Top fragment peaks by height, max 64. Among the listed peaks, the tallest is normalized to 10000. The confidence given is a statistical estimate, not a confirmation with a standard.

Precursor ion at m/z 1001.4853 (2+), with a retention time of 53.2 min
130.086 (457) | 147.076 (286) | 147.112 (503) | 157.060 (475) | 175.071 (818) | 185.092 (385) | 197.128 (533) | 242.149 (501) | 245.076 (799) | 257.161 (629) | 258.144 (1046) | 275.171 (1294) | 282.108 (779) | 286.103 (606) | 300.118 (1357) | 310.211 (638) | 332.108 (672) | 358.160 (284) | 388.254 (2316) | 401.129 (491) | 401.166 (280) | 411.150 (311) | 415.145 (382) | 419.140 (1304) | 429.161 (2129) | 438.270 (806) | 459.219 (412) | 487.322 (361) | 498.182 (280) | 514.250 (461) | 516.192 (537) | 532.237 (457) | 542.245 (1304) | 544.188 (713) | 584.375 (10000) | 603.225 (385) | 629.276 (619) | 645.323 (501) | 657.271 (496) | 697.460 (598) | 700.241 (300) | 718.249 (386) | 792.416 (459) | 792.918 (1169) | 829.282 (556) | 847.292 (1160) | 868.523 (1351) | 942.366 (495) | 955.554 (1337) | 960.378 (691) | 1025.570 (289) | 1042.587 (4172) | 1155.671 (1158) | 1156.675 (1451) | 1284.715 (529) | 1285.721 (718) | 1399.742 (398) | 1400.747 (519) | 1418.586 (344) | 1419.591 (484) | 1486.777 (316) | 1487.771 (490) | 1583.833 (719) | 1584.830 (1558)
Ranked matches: {"SSEDPSDEISSGNIPVLQK": 0.99}
Theoretical neutral mass: 2000.9538 Da
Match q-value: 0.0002
Protein: E3 ubiquitin-protein ligase MIB1 (Mib1, Q80SY4)
Protein's organism: Mus musculus
Assigned peaks:
130.086	y1-NH3
147.076	a2
147.112	y1
157.060	b2-H2O
175.071	b2
185.092	int. PS
197.128	int. PV
242.149	int. LQ
245.076	int. ED
257.161	y2-H2O
258.144	y2-NH3
275.171	y2
282.108	int. DPS-H2O
286.103	b3-H2O
300.118	int. DPS
310.211	int. IPV
332.108	int. SED
358.160	int. DEI
388.254	y3
401.129	b4-H2O
415.145	int. DPSD
419.140	b4
429.161	int. SEDP
438.270	int. PVLQ
487.322	y4
498.182	b5-H2O
516.192	b5
542.245	int. PSDEI
584.375	y5
603.225	b6
629.276	int. PSDEIS
697.460	y6
700.241	b7-H2O
718.249	b7
792.416	y15²⁺
829.282	b8-H2O
847.292	b8
868.523	y8
942.366	b9-H2O
955.554	y9
960.378	b9
1042.587	y10
1155.671	y11
1156.675	y11 isotope
1284.715	y12
1285.721	y12 isotope
1399.742	y13
1400.747	y13 isotope
1418.586	b14
1419.591	b14 isotope
1486.777	y14
1487.771	y14 isotope
1583.833	y15

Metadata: In terms of species, the sample is from Mus musculus. Sample conditions: genotype: PSD95-GFP knock-in, Cre in vGAT inhibitory neurons; neuron type: inhibitory; extract: GFP nanobody pull-down of PSD95 complexes. Proteolytic enzyme: trypsin. Instrument used: LTQ. Fragmentation used: HCD.